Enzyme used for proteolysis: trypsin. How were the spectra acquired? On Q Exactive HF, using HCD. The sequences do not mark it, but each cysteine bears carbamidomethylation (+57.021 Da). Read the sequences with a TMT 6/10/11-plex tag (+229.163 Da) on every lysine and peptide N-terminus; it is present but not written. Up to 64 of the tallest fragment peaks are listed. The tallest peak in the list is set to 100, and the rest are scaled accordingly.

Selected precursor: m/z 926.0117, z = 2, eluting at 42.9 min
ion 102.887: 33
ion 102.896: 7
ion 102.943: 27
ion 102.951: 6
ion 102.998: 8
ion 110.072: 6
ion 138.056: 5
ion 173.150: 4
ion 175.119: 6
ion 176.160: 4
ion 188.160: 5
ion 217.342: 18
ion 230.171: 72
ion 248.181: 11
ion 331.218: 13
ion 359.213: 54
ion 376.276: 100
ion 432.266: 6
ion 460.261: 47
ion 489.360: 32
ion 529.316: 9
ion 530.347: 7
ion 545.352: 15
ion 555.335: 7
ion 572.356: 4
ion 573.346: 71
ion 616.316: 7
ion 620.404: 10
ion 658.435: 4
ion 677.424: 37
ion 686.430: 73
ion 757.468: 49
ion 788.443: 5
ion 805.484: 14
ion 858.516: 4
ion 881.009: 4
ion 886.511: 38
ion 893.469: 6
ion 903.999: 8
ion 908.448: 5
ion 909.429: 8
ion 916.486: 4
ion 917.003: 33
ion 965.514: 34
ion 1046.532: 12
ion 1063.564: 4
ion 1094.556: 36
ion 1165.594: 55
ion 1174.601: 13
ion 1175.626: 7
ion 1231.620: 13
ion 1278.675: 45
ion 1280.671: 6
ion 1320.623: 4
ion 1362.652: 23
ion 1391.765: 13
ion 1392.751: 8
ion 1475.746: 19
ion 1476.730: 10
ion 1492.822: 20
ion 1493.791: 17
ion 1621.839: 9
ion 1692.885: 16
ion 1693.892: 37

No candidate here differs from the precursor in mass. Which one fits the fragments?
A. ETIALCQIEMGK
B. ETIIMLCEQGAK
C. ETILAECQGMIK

The peptide is ETILAECQGMIK (C).

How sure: 99%
Peak assignments: {"230.171": "whole tag", "331.218": "a1", "359.213": "b1", "376.276": "y1", "432.266": "a2", "460.261": "b2", "489.360": "y2", "545.352": "a3", "555.335": "b3-H2O", "573.346": "b3", "620.404": "y3", "658.435": "a4", "677.424": "y4", "686.430": "b4", "757.468": "b5", "805.484": "y5", "858.516": "a6", "886.511": "b6", "917.003": "p-H2O++", "965.514": "y6", "1046.532": "b7", "1094.556": "y7", "1165.594": "y8", "1174.601": "b8", "1231.620": "b9", "1278.675": "y9", "1362.652": "b10", "1391.765": "y10", "1475.746": "b11", "1492.822": "y11"}